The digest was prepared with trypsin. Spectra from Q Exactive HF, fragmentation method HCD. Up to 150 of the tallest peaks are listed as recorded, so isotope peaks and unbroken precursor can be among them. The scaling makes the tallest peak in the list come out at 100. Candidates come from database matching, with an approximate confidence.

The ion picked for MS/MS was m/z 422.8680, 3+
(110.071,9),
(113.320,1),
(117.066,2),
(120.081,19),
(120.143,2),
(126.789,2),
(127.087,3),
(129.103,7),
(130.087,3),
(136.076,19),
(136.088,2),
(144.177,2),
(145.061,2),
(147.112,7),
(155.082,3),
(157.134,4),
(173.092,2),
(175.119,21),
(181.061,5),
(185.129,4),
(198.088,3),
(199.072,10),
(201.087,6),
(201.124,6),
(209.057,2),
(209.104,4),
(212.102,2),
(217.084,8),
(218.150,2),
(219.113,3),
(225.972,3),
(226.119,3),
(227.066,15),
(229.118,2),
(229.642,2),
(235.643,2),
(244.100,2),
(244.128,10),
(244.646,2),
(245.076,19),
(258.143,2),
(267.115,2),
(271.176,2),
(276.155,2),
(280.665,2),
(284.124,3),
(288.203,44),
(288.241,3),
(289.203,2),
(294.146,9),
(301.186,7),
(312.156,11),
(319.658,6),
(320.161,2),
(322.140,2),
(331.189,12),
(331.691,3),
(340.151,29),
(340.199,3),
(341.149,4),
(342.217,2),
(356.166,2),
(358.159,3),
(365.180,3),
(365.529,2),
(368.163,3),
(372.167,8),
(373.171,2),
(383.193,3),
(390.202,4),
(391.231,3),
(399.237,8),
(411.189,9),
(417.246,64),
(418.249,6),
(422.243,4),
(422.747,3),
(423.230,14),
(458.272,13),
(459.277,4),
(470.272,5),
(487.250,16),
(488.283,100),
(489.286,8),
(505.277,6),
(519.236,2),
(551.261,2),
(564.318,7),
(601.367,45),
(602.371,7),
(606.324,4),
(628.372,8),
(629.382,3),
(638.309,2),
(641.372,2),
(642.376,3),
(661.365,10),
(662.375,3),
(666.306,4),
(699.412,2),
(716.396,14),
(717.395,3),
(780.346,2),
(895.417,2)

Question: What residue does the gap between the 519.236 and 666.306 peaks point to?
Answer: Observed 147.070, residue mass 147.068, matched to phenylalanine (F).

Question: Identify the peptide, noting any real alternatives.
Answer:
1. YAHFFNPNEK (confidence 99%)

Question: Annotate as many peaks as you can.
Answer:
mz,ion
136.08,immonium Y
120.08,immonium F
487.25,y4
244.13,y4++
110.07,immonium H
372.17,b3
129.10,y1-H2O
147.11,y1
390.20,y3
666.31,b5
130.09,y1-NH3
519.24,b4
373.17,b3 isotope
780.35,b6
276.16,y2
895.42,y7
258.14,y2-H2O
638.31,a5
Likely also present: EDLAEIR, charge 2, m/z 423.22; its peaks: y1 175.12, b2 245.08, y2 288.20, b3 358.16, y3 417.25, y4 488.28, y5 601.37, y6 716.40